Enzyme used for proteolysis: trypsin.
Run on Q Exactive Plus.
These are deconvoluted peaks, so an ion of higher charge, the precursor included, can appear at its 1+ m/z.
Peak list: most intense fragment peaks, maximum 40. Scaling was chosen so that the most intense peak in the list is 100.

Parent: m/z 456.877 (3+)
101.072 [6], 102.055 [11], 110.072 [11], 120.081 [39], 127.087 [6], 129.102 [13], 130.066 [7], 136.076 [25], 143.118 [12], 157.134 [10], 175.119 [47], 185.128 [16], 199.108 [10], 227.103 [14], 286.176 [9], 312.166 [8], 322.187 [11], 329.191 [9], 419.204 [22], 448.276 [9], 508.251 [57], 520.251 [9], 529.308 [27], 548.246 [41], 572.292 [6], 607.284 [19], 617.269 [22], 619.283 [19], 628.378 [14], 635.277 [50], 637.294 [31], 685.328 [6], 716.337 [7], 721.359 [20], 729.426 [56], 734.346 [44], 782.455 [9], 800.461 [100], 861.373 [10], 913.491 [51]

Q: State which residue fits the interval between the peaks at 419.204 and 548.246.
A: Observed difference: 129.042. Matching residue: glutamate (E). Residue mass: 129.043.

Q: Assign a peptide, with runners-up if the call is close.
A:
* RFDESPEFADR - 99%

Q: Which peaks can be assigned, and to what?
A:
* 175.119 = y1 +R
* 508.251 = y4 +FAD
* 637.294 = y5 +E
* 734.346 = y6 +P
* 419.204 = b3 +RFD
* 548.246 = b4 +E
* 635.277 = b5 +S
* 861.373 = b7 +PE
* 619.283 = y5-H2O
* 716.337 = y6-H2O
* 617.269 = b5-H2O
* 520.251 = a4
* 607.284 = a5
* 199.108 = int. PE-CO
* 227.103 = int. PE
* 102.055 = Imm-E
* 120.081 = Imm-F

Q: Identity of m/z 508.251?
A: The identity of the m/z 508.251 peak is y4: the last 4 residues (FADR), charge 1+.

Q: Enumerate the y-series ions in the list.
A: y1, y4, y5 and y6.